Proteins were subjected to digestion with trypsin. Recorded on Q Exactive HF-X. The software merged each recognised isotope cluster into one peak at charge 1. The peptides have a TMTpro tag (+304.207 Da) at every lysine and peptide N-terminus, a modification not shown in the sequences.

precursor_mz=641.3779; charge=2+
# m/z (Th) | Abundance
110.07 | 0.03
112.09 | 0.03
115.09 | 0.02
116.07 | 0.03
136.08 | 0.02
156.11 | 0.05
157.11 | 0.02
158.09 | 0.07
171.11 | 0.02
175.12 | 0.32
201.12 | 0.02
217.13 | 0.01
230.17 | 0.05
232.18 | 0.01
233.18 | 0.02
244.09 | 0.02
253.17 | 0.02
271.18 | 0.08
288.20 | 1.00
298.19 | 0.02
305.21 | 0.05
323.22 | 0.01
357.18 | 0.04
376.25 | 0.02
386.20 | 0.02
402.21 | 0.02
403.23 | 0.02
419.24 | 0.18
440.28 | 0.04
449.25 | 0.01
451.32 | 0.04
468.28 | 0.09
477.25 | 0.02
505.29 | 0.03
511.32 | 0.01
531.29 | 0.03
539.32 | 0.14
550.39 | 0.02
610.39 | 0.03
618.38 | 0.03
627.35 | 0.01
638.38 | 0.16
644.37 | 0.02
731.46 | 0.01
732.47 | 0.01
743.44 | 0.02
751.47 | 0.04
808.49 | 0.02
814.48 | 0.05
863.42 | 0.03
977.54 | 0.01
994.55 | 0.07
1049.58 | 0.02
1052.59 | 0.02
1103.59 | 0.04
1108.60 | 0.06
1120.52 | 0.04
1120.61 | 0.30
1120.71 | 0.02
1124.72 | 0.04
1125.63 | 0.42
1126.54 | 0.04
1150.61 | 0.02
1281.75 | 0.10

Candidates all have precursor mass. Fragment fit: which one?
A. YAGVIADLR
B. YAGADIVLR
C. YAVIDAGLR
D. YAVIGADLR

It is D, YAVIGADLR.

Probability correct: 0.99
Fragment assignments: {"y2": 288.20, "y1": 175.12, "b3": 638.38, "b2": 539.32, "parent": 1281.75, "b1": 468.28, "y2-NH3": 271.18, "b7": 994.55, "y1-NH3": 158.09, "tag ion": 305.21, "y8": 814.48, "b4": 751.47, "a1": 440.28, "int. IGAD": 357.18, "R-NH3 immonium": 112.09, "a3": 610.39, "y5": 531.29, "b5": 808.49, "int. GAD": 244.09, "y6": 644.37, "Y immonium": 136.08, "y3-NH3": 386.20, "y7": 743.44, "y3": 403.23, "y1-H2O": 157.11, "int. AV": 171.11, "y6-NH3": 627.35, "a2": 511.32}